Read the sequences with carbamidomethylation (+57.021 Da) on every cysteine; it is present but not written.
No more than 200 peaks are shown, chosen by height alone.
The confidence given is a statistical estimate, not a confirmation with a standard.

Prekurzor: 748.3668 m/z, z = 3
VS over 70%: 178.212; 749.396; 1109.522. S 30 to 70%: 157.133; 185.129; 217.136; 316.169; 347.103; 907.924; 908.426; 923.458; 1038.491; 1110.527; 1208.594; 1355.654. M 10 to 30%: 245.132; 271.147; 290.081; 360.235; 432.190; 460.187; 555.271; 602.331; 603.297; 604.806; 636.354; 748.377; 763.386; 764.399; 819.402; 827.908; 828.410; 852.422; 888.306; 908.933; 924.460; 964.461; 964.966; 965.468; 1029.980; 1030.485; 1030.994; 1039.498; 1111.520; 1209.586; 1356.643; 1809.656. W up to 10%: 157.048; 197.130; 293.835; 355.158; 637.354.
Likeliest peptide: ALMLCEGLFVADATDFEGRK [0.99]
PTMs: only the fixed ones
Molecular formula: C98H155N25O31S2
Theoretical neutral mass: 2242.0762 Da
Bond coverage: 12 of 19
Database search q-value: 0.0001
Stretches of unproven order: A1-L2, G7-L8, T14-E17, G18-K20
Ions assigned: 157.13 -> a(2), 185.13 -> b(2), 217.14 -> int(LM-CO), 245.13 -> int(LM), 290.08 -> int(CE), 316.17 -> b(3), 347.10 -> int(CEG), 360.24 -> y(3), 460.19 -> int(LCEG), 555.27 -> y(10)(2+), 763.39 -> y(14)(2+), 819.40 -> y(15)-NH3(2+), 827.91 -> y(15)(2+), 828.41 -> y(15)(2+) 13C, 852.42 -> y(7), 907.92 -> y(16)(2+), 908.43 -> y(16)(2+) 13C, 908.93 -> y(16)(2+) 13C2, 923.46 -> y(8), 924.46 -> y(8) 13C, 964.46 -> y(17)(2+), 964.97 -> y(17)(2+) 13C, 965.47 -> y(17)(2+) 13C2, 1029.98 -> y(18)(2+), 1030.49 -> y(18)(2+) 13C, 1030.99 -> y(18)(2+) 13C2, 1038.49 -> y(9), 1039.50 -> y(9) 13C, 1109.52 -> y(10), 1110.53 -> y(10) 13C, 1208.59 -> y(11), 1355.65 -> y(12)

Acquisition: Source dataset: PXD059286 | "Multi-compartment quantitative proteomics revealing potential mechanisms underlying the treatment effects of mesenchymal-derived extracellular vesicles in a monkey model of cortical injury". The sample originates from Macaca mulatta. Sample details: material: depleted plasma; health: cortical injury of primary motor cortex; time: 14 days after injury (before second infusion). Peptides were produced with trypsin as the protease. Spectra from Orbitrap Fusion Lumos, fragmentation method HCD.